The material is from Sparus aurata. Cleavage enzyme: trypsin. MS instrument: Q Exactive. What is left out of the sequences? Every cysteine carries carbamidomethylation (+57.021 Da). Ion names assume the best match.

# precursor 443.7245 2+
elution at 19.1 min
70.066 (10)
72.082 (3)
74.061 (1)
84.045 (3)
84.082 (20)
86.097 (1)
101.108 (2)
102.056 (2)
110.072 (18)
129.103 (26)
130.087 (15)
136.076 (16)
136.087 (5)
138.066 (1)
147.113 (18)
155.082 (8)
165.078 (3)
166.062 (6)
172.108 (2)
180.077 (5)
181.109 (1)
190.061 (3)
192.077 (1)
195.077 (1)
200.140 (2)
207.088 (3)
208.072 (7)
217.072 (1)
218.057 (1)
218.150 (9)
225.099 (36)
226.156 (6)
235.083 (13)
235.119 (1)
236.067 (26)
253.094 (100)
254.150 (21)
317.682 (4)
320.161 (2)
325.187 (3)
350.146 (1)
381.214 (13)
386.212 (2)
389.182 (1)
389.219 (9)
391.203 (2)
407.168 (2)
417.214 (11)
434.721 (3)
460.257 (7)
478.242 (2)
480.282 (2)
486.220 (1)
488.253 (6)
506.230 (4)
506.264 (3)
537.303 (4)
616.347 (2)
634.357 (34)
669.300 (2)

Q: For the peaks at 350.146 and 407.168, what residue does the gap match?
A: The gap amounts to 57.022; the matching residue is glycine (G) at residue mass 57.021.

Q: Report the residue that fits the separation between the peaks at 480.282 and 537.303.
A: The residue matching the gap of 57.021 is glycine (G), residue mass 57.021.

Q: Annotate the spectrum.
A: 70.066 is P immonium, 72.082 is V immonium, 84.082 is K-NH3 immonium, 101.108 is K immonium, 110.072 is H immonium, 129.103 is y1-H2O, 130.087 is y1-NH3, 136.076 is Y immonium, 147.113 is y1, 155.082 is int PG, 200.140 is y2-H2O, 218.150 is y2, 225.099 is a2, 235.083 is b2-H2O, 235.119 is int HP, 253.094 is b2, 254.150 is int PGV, 317.682 is y6²⁺, 320.161 is int GVY, 350.146 is b3, 381.214 is y3, 386.212 is y7²⁺, 407.168 is b4, 417.214 is int PGVY, 434.721 is precursor-H2O²⁺, 480.282 is y4, 488.253 is int PGVYA, 537.303 is y5, 634.357 is y6, 669.300 is b6

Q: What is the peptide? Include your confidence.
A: DHPGVYAK
Conf.: 99%

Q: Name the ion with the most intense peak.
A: m/z 253.094 is labelled b2, which refers to the first 2 residues (DH), charge 1+.